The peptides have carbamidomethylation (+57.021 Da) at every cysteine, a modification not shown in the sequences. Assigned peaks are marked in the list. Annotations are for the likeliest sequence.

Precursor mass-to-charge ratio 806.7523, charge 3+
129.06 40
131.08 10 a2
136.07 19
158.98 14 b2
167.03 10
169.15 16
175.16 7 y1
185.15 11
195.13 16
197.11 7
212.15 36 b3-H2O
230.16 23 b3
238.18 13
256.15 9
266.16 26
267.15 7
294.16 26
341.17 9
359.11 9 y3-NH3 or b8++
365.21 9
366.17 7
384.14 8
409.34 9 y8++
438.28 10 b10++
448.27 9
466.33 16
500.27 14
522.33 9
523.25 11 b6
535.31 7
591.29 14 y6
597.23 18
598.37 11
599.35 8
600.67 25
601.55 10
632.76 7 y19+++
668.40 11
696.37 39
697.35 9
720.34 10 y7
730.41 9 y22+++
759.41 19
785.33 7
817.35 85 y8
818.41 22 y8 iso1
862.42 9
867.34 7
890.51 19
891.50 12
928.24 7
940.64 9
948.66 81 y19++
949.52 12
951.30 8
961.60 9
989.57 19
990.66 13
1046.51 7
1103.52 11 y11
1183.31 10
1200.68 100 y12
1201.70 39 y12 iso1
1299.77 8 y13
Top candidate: SAAPPVPPASLMVPGTKPEAGSNSR (confidence 99%)
Elemental formula: C104H172N30O34S | Calculated monoisotopic mass: 2417.2373 Da | Precursor mass error: -0.9 ppm | Explained intensity: 47% | Cleavages seen: 11 of 24 | Residues whose order the peaks leave open: S1-A2, P4-V6, P7-S10, L11-M12, G15-K17, A20-S24

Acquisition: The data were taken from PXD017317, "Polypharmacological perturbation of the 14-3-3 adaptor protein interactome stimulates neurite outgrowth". Sample source (organism): Rattus norvegicus. The sample: material: cortical neuron lysate; time: 7 days in vitro; extract: GST-14-3-3 epsilon pull-down. Digestion enzyme: trypsin. What were the spectra measured on? Orbitrap Fusion. Fragment m/z values are accurate only to about 0.5.